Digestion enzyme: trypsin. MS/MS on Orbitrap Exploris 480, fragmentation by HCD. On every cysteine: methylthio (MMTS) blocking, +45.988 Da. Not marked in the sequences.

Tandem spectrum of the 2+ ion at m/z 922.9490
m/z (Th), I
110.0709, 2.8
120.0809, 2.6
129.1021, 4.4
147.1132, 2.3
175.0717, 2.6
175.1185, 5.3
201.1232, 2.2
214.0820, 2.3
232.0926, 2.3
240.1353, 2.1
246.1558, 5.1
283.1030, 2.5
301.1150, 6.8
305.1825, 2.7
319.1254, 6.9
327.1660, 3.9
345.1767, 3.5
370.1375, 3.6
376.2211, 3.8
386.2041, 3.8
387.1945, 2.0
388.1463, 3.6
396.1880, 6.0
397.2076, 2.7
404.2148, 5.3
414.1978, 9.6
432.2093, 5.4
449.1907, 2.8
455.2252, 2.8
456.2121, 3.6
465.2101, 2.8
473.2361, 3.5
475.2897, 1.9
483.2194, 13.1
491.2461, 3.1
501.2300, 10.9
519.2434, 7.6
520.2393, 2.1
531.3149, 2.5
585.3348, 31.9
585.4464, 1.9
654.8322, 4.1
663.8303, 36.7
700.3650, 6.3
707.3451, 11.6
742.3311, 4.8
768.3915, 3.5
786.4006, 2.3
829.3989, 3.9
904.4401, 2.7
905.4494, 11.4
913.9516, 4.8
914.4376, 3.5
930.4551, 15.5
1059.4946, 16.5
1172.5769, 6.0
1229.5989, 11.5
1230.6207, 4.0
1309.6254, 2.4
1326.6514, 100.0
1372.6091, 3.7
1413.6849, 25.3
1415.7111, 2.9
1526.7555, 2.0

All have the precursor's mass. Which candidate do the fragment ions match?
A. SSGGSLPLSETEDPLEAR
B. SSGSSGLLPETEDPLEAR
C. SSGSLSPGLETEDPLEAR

Answer: C
Ion matches (b and y): 10 for A, 12 for B and 20 for C.

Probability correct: 99%
Fragment ions: 175.0717 b2; 175.1185 y1; 201.1232 int. SL; 214.0820 b3-H2O; 232.0926 b3; 246.1558 y2; 301.1150 b4-H2O; 319.1254 b4; 345.1767 int. SGSL; 397.2076 int. PGLE; 404.2148 a5; 414.1978 b5-H2O; 432.2093 b5; 491.2461 a6; 501.2300 b6-H2O; 519.2434 b6; 585.3348 y5; 663.8303 y12(2+); 700.3650 y6; 707.3451 y13(2+); 768.3915 b9-H2O; 786.4006 b9; 829.3989 y7; 914.4376 parent-NH3(2+); 930.4551 y8; 1059.4946 y9; 1172.5769 y10; 1229.5989 y11; 1309.6254 y12-NH3; 1326.6514 y12; 1413.6849 y13; 1526.7555 y14